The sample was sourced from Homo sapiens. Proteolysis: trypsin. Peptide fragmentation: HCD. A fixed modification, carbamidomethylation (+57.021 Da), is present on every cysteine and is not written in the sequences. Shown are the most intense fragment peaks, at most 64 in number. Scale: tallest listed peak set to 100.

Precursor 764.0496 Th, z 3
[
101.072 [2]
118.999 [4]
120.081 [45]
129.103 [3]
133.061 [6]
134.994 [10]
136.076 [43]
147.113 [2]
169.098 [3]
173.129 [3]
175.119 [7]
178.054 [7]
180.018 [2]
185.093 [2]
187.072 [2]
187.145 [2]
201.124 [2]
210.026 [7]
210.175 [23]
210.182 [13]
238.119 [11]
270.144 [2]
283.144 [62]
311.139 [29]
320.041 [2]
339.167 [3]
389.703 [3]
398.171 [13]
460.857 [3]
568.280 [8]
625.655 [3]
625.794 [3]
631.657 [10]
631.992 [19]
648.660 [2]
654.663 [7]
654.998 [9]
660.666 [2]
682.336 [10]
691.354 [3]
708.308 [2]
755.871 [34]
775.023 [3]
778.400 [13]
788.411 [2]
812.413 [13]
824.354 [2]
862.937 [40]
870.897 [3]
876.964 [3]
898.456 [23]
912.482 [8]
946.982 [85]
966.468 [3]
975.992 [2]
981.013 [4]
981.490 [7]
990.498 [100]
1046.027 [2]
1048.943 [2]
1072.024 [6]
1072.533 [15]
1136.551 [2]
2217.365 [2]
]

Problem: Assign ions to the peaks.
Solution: 990.50 (y17 2+), 946.98 (y16 2+), 283.14 (a2), 120.08 (Imm-F), 136.08 (Imm-Y), 862.94 (y14 2+), 755.87 (y12 2+), 311.14 (b2), 898.46 (y15 2+), 631.99 (y16 3+ 13C), 1072.53 (y18 2+ 13C), 398.17 (b3), 778.40 (y6), 812.41 (y13 2+), 631.66 (y16 3+), 682.34 (y11 2+), 568.28 (y9 2+), 175.12 (y1), 981.49 (y17-H2O 2+), 1072.02 (y18 2+), 389.70 (y6 2+), 169.10 (int. PA), 173.13 (int. SI-CO), 625.79 (y10 2+), 660.67 (y17 3+), 270.14 (int. PAT), 185.09 (int. SP), 201.12 (int. SI)

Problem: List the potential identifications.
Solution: FYSPATIFIDEIDSICSRR, probability 0.99